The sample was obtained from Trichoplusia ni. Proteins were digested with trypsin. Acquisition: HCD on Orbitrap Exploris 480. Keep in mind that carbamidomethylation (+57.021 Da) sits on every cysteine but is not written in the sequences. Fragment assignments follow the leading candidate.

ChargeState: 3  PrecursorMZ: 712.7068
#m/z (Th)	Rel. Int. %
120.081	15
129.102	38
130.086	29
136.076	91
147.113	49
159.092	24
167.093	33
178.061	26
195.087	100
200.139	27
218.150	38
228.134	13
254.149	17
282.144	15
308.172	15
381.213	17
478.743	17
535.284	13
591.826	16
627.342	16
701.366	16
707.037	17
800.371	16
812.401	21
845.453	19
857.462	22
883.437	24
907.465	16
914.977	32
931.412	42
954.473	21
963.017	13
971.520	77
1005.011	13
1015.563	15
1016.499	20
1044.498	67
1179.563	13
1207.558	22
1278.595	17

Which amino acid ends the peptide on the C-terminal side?
It is lysine (K).

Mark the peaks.
195.087 is b2 | 971.520 is y17++ | 147.113 is y1 | 129.102 is y1-H2O | 167.093 is a2 | 914.977 is y16++ | 130.086 is y1-NH3 | 883.437 is y8 | 857.462 is y15++ | 954.473 is y9 | 812.401 is y7 | 707.037 is precursor-NH3+++ | 478.743 is b8++ | 591.826 is b10++ | 627.342 is b11++ | 308.172 is b3 | 120.081 is Imm-F | 535.284 is b9++

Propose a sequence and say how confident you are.
#1 GHLDMVRFLLAAGADREHK - very strong

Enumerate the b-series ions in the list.
b2, b3, b8, b9, b10 and b11.